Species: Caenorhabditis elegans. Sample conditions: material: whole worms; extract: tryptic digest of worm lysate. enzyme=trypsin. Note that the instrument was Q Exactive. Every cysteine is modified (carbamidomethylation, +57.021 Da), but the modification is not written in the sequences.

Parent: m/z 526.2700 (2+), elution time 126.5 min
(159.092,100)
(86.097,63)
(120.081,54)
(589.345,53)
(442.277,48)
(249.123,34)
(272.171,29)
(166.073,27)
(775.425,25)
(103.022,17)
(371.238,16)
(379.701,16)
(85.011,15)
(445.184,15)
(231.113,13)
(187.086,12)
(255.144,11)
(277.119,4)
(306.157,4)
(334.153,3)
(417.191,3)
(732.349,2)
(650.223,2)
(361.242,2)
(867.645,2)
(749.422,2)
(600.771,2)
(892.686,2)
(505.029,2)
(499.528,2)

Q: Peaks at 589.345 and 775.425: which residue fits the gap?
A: Difference 186.080, in line with tryptophan (W) (residue mass 186.079).

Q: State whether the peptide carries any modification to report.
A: None to report.

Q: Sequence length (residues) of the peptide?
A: A total of 8 residues.

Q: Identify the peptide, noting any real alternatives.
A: EFWFAVPR (prob. 0.99)

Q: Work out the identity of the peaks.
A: [(120.08, "immonium F"), (159.09, "immonium W"), (249.12, "a2"), (255.14, "y2-17"), (272.17, "y2"), (277.12, "b2"), (306.16, "internal FW-28"), (334.15, "internal FW"), (371.24, "y3"), (379.70, "y6-17(2+)"), (442.28, "y4"), (445.18, "b3-18"), (589.35, "y5"), (775.43, "y6")]